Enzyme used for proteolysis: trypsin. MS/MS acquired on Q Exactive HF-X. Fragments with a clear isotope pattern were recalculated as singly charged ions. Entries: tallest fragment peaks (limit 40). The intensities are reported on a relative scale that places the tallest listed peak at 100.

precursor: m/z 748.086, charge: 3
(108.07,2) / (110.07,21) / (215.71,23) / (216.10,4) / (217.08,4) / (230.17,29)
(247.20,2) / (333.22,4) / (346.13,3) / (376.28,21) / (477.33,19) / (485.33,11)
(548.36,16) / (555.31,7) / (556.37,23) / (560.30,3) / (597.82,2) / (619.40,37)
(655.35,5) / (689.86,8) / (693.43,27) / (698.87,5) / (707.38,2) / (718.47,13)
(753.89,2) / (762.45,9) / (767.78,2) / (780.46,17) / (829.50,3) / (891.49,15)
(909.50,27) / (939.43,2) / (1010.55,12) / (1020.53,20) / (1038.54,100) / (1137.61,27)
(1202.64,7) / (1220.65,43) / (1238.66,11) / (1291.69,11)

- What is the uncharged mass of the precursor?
  Result 2241.236 Da; calc: (m/z − 1.00728) × 3.

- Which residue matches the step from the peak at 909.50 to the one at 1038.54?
  That is a gap of 129.04, so it matches glutamate (E) (residue mass 129.04).

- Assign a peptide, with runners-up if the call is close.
  [TMT6plex]-AALAHSEEVTASQVAATK[TMT6plex] [99%]

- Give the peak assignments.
  imm H at 110.07; int(SQ) at 216.10; int(SE) at 217.08; cleaved tag at 230.17; int(SEE) at 346.13; y1+ at 376.28; y2+ at 477.33; b3+ at 485.33; y3+ at 548.36; b4+ at 556.37; b9-H2O++ at 560.30; y4+ at 619.40; b11++ at 655.35; b12-H2O++ at 689.86; b5+ at 693.43; b12++ at 698.87; y5+ at 718.47; b13-H2O++ at 753.89; b6-H2O+ at 762.45; b6+ at 780.46; y6-NH3+ at 829.50; b7-H2O+ at 891.49; b7+ at 909.50; a8+ at 1010.55; b8-H2O+ at 1020.53; b8+ at 1038.54; b9+ at 1137.61; b10-H2O+ at 1220.65; b10+ at 1238.66; b11-H2O+ at 1291.69